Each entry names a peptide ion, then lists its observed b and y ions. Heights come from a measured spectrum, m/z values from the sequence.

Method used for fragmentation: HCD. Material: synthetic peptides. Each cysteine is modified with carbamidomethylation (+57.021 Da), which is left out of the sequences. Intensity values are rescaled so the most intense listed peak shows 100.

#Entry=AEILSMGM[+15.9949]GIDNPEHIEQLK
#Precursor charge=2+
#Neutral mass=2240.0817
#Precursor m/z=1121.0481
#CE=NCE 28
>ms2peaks
    m/z=147.113 | height=5 | id=y1
    m/z=201.087 | height=32 | id=b2
    m/z=260.197 | height=17 | id=y2
    m/z=314.171 | height=90 | id=b3
    m/z=388.255 | height=23 | id=y3
    m/z=427.255 | height=24 | id=b4
    m/z=514.287 | height=17 | id=b5
    m/z=517.298 | height=55 | id=y4
    m/z=630.382 | height=33 | id=y5
    m/z=645.328 | height=11 | id=b6
    m/z=702.349 | height=5 | id=b7
    m/z=767.441 | height=43 | id=y6
    m/z=798.888 | height=32 | id=y14(2+)
    m/z=849.384 | height=16 | id=b8
    m/z=864.408 | height=36 | id=y15(2+)
    m/z=906.406 | height=14 | id=b9
    m/z=907.924 | height=100 | id=y16(2+)
    m/z=964.466 | height=55 | id=y17(2+)
    m/z=991.453 | height=19 | id=b18(2+)
    m/z=993.536 | height=99 | id=y8
    m/z=1019.490 | height=14 | id=b10
    m/z=1021.008 | height=39 | id=y18(2+)
    m/z=1047.995 | height=13 | id=b19(2+)
    m/z=1107.579 | height=75 | id=y9
    m/z=1134.517 | height=22 | id=b11
    m/z=1222.606 | height=55 | id=y10
    m/z=1248.560 | height=18 | id=b12
    m/z=1335.690 | height=9 | id=y11
    m/z=1392.712 | height=42 | id=y12
    m/z=1539.747 | height=5 | id=y13
    m/z=1596.769 | height=31 | id=y14
    m/z=1611.714 | height=5 | id=b15
    m/z=1724.798 | height=3 | id=b16
    m/z=1727.809 | height=5 | id=y15
    m/z=1814.841 | height=9 | id=y16

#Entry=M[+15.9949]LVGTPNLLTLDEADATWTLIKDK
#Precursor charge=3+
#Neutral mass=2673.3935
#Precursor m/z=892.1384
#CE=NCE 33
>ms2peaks
    m/z=147.113 | height=8 | id=y1
    m/z=261.127 | height=88 | id=b2
    m/z=262.140 | height=8 | id=y2
    m/z=360.195 | height=100 | id=b3
    m/z=390.235 | height=31 | id=y3
    m/z=503.319 | height=18 | id=y4
    m/z=518.264 | height=11 | id=b5
    m/z=538.311 | height=5 | id=y9(2+)
    m/z=616.403 | height=12 | id=y5
    m/z=717.451 | height=18 | id=y6
    m/z=729.360 | height=11 | id=b7
    m/z=842.444 | height=8 | id=b8
    m/z=860.444 | height=12 | id=y15(2+)
    m/z=903.530 | height=19 | id=y7
    m/z=955.528 | height=6 | id=b9
    m/z=973.528 | height=6 | id=y17(2+)
    m/z=1004.578 | height=17 | id=y8
    m/z=1075.615 | height=17 | id=y9
    m/z=1079.076 | height=33 | id=y19(2+)
    m/z=1129.599 | height=6 | id=y20(2+)
    m/z=1158.110 | height=10 | id=y21(2+)
    m/z=1190.642 | height=27 | id=y10
    m/z=1207.644 | height=10 | id=y22(2+)
    m/z=1261.679 | height=17 | id=y11
    m/z=1390.721 | height=13 | id=y12
    m/z=1505.748 | height=31 | id=y13
    m/z=1618.832 | height=13 | id=y14
    m/z=1719.880 | height=21 | id=y15
    m/z=1832.964 | height=11 | id=y16

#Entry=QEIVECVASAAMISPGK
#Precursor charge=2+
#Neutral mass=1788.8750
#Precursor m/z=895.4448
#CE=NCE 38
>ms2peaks
    m/z=147.113 | height=23 | id=y1
    m/z=204.134 | height=28 | id=y2
    m/z=258.108 | height=91 | id=b2
    m/z=301.187 | height=100 | id=y3
    m/z=371.193 | height=40 | id=b3
    m/z=388.219 | height=85 | id=y4
    m/z=632.344 | height=11 | id=y6
    m/z=703.381 | height=6 | id=y7
    m/z=774.418 | height=6 | id=y8
    m/z=861.450 | height=6 | id=y9
    m/z=932.487 | height=18 | id=y10

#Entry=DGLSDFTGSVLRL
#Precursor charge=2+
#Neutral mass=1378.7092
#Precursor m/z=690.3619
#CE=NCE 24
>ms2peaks
    m/z=132.102 | height=2 | id=y1
    m/z=173.056 | height=7 | id=b2
    m/z=286.140 | height=57 | id=b3
    m/z=288.203 | height=27 | id=y2
    m/z=373.172 | height=27 | id=b4
    m/z=401.287 | height=24 | id=y3
    m/z=446.766 | height=3 | id=y8(2+)
    m/z=488.199 | height=24 | id=b5
    m/z=500.355 | height=13 | id=y4
    m/z=547.796 | height=7 | id=y10(2+)
    m/z=587.388 | height=13 | id=y5
    m/z=604.338 | height=14 | id=y11(2+)
    m/z=624.815 | height=28 | id=b12(2+)
    m/z=632.848 | height=3 | id=y12(2+)
    m/z=635.267 | height=19 | id=b6
    m/z=644.409 | height=78 | id=y6
    m/z=736.315 | height=20 | id=b7
    m/z=745.457 | height=85 | id=y7
    m/z=793.336 | height=3 | id=b8
    m/z=880.368 | height=4 | id=b9
    m/z=892.525 | height=48 | id=y8
    m/z=979.437 | height=4 | id=b10
    m/z=1007.552 | height=52 | id=y9
    m/z=1092.521 | height=4 | id=b11
    m/z=1094.584 | height=100 | id=y10
    m/z=1207.668 | height=1 | id=y11

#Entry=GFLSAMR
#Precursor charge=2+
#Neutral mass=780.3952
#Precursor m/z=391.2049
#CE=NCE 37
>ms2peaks
    m/z=175.119 | height=49 | id=y1
    m/z=205.097 | height=19 | id=b2
    m/z=306.159 | height=8 | id=y2
    m/z=377.197 | height=18 | id=y3
    m/z=464.229 | height=100 | id=y4
    m/z=577.313 | height=65 | id=y5

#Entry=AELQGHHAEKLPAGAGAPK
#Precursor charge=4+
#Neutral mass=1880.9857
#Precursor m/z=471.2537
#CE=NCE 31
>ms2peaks
    m/z=147.113 | height=4 | id=y1
    m/z=201.087 | height=54 | id=b2
    m/z=222.134 | height=1 | id=y5(2+)
    m/z=244.166 | height=37 | id=y2
    m/z=314.171 | height=2 | id=b3
    m/z=315.203 | height=3 | id=y3
    m/z=334.690 | height=87 | id=y8(2+)
    m/z=372.224 | height=11 | id=y4
    m/z=391.232 | height=6 | id=y9(2+)
    m/z=416.235 | height=3 | id=y13(3+)
    m/z=437.898 | height=1 | id=b12(3+)
    m/z=442.230 | height=7 | id=b4
    m/z=443.261 | height=3 | id=y5
    m/z=455.279 | height=1 | id=y10(2+)
    m/z=461.577 | height=1 | id=b13(3+)
    m/z=461.921 | height=3 | id=y14(3+)
    m/z=480.928 | height=6 | id=y15(3+)
    m/z=500.283 | height=31 | id=y6
    m/z=519.801 | height=1 | id=y11(2+)
    m/z=523.271 | height=1 | id=b16(3+)
    m/z=523.615 | height=5 | id=y16(3+)
    m/z=546.950 | height=1 | id=b17(3+)
    m/z=551.275 | height=2 | id=b10(2+)
    m/z=555.319 | height=6 | id=y12(2+)
    m/z=561.309 | height=23 | id=y17(3+)
    m/z=571.320 | height=25 | id=y7
    m/z=604.323 | height=4 | id=y18(3+)
    m/z=607.817 | height=3 | id=b11(2+)
    m/z=623.849 | height=14 | id=y13(2+)
    m/z=656.344 | height=1 | id=b12(2+)
    m/z=668.373 | height=100 | id=y8
    m/z=692.378 | height=3 | id=y14(2+)
    m/z=720.373 | height=4 | id=b14(2+)
    m/z=720.889 | height=18 | id=y15(2+)
    m/z=773.369 | height=11 | id=b7
    m/z=781.457 | height=8 | id=y9
    m/z=784.402 | height=2 | id=b16(2+)
    m/z=784.918 | height=6 | id=y16(2+)
    m/z=844.406 | height=1 | id=b8
    m/z=909.552 | height=2 | id=y10
    m/z=973.449 | height=1 | id=b9
    m/z=1038.594 | height=2 | id=y11
    m/z=1109.631 | height=2 | id=y12

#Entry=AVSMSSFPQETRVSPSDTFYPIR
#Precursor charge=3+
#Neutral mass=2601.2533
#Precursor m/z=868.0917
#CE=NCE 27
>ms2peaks
    m/z=171.113 | height=40 | id=b2
    m/z=175.119 | height=12 | id=y1
    m/z=258.145 | height=40 | id=b3
    m/z=389.185 | height=4 | id=b4
    m/z=548.277 | height=5 | id=y9(2+)
    m/z=769.902 | height=10 | id=y13(2+)
    m/z=796.435 | height=23 | id=y6
    m/z=946.979 | height=100 | id=y16(2+)
    m/z=954.444 | height=10 | id=b18(2+)
    m/z=998.494 | height=4 | id=y8
    m/z=1020.513 | height=25 | id=y17(2+)
    m/z=1064.029 | height=24 | id=y18(2+)
    m/z=1095.547 | height=11 | id=y9
    m/z=1107.545 | height=44 | id=y19(2+)
    m/z=1173.065 | height=11 | id=y20(2+)
    m/z=1182.579 | height=7 | id=y10
    m/z=1216.581 | height=36 | id=y21(2+)

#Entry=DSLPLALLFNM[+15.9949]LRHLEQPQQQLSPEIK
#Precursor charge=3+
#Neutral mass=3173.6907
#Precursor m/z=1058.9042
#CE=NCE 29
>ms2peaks
    m/z=147.113 | height=25 | id=y1
    m/z=203.066 | height=35 | id=b2
    m/z=260.197 | height=59 | id=y2
    m/z=316.150 | height=31 | id=b3
    m/z=413.203 | height=43 | id=b4
    m/z=486.292 | height=100 | id=y4
    m/z=526.287 | height=18 | id=b5
    m/z=573.324 | height=57 | id=y5
    m/z=584.322 | height=20 | id=y10(2+)
    m/z=597.324 | height=56 | id=b6
    m/z=648.351 | height=9 | id=y11(2+)
    m/z=686.408 | height=25 | id=y6
    m/z=710.408 | height=35 | id=b7
    m/z=814.467 | height=9 | id=y7
    m/z=819.445 | height=28 | id=b14(2+)
    m/z=823.492 | height=12 | id=b8
    m/z=837.944 | height=15 | id=y14(2+)
    m/z=915.995 | height=12 | id=y15(2+)
    m/z=940.509 | height=26 | id=b16(2+)
    m/z=942.525 | height=21 | id=y8
    m/z=970.561 | height=16 | id=b9
    m/z=972.537 | height=30 | id=y16(2+)
    m/z=1004.538 | height=43 | id=b17(2+)
    m/z=1103.076 | height=29 | id=y18(2+)
    m/z=1167.637 | height=98 | id=y10
    m/z=1176.610 | height=57 | id=y19(2+)
    m/z=1233.152 | height=49 | id=y20(2+)
    m/z=1289.694 | height=42 | id=y21(2+)
    m/z=1295.695 | height=30 | id=y11
    m/z=1301.694 | height=28 | id=b22(2+)
    m/z=1325.213 | height=37 | id=y22(2+)
    m/z=1381.755 | height=12 | id=y23(2+)
    m/z=1424.738 | height=18 | id=y12
    m/z=1430.281 | height=60 | id=y24(2+)